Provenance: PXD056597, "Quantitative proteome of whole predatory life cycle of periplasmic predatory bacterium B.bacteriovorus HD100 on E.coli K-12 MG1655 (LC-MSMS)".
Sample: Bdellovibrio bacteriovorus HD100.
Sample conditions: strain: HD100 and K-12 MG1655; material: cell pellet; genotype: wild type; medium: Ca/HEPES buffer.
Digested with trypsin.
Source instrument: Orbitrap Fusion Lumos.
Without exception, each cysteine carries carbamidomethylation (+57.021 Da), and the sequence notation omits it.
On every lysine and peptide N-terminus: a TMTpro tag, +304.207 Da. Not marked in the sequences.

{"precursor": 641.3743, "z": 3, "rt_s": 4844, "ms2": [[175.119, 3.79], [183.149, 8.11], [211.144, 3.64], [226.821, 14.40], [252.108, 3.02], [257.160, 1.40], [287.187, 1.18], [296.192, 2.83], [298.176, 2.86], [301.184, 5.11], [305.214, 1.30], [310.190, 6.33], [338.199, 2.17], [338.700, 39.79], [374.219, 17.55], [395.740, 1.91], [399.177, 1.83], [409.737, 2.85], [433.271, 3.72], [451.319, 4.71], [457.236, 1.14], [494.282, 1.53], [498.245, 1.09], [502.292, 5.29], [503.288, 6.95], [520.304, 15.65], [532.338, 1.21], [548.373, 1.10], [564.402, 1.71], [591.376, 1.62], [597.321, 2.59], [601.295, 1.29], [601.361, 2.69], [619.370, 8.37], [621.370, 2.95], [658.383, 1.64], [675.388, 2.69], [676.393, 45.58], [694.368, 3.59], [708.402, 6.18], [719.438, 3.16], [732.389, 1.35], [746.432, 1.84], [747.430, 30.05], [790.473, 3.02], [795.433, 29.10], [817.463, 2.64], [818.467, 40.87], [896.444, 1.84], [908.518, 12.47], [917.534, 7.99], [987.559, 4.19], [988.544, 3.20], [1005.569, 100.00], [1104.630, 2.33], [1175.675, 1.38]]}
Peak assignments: y1 175.12, y5 621.37, y6 708.40, y7 795.43, y8 908.52, y9 1005.57, y9++ 503.29, y10 1104.63, y11 1175.68, b2 433.27, b3 520.30, b4 619.37, b5 676.39, b6 747.43, b7 818.47, b8 917.53, y2-NH3 257.16, y9-H2O 987.56, y9-NH3 988.54, y9-H2O++ 494.28, b3-H2O 502.29, b4-H2O 601.36, b5-H2O 658.38, a4 591.38, a6 719.44, a7 790.47, internal-PL-CO 183.15, internal-PL 211.14, internal-PLS 298.18, intact tag 305.21
Likeliest peptide: GASVGAAVPLSSSFLVR (almost certain)
Modifications: only the fixed ones; Formula: C80[13C]7H145N21[15N]2O25; Calculated monoisotopic mass: 1921.0958 Da; Precursor error: +2.8 ppm; Matched intensity: 74%; Bond coverage: 12 of 16; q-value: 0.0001; Source protein: Uncharacterized protein (Bd1948, Q6MLQ9)